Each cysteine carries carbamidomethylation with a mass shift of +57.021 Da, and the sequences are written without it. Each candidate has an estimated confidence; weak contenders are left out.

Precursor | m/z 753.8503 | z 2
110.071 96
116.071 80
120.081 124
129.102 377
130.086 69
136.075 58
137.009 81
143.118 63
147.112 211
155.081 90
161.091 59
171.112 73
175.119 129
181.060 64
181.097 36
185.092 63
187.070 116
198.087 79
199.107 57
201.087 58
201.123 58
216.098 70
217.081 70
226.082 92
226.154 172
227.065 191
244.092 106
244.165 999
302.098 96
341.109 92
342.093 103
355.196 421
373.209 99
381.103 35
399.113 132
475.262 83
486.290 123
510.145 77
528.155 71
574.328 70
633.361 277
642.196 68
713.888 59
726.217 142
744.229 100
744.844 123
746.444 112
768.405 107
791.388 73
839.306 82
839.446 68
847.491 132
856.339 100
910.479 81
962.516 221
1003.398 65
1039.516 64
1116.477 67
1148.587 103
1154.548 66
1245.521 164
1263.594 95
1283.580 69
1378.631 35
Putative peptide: QDDGEDTLFLEPK
Match confidence: 99%
Modifications: none | Backbone bonds with an ion: 11 of 12 | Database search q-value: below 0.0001 | Neutral mass: 1505.686 Da
Peak annotations:
244.17: y2
355.20: y3-H2O
129.10: y1-H2O
633.36: y5
962.52: y8
147.11: y1
227.07: b2-NH3
226.15: y2-H2O
1245.52: b11-H2O
847.49: y7
399.11: b4-NH3
120.08: immonium F
744.84: precursor-H2O++
486.29: y4
187.07: int(GE)
746.44: y6
244.09: b2
342.09: b3-NH3
1148.59: y10
744.23: b7-NH3
856.34: b8-H2O
373.21: y3
302.10: int(DGE)
1263.59: y11
226.08: b2-H2O
341.11: b3-H2O
528.16: b5-NH3
216.10: a2
217.08: int(DT)
130.09: y1-NH3
642.20: b6-H2O
1116.48: b10-H2O
1003.40: b9-H2O
1378.63: y12

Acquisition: The study covers Macaca mulatta and Rattus norvegicus. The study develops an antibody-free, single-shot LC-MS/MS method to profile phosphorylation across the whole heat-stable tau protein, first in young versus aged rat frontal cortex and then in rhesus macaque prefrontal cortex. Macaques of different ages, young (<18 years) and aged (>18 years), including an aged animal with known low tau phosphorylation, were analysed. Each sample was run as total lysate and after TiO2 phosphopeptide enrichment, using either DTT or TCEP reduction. Proteins were proteolysed with trypsin. MS used: Q Exactive.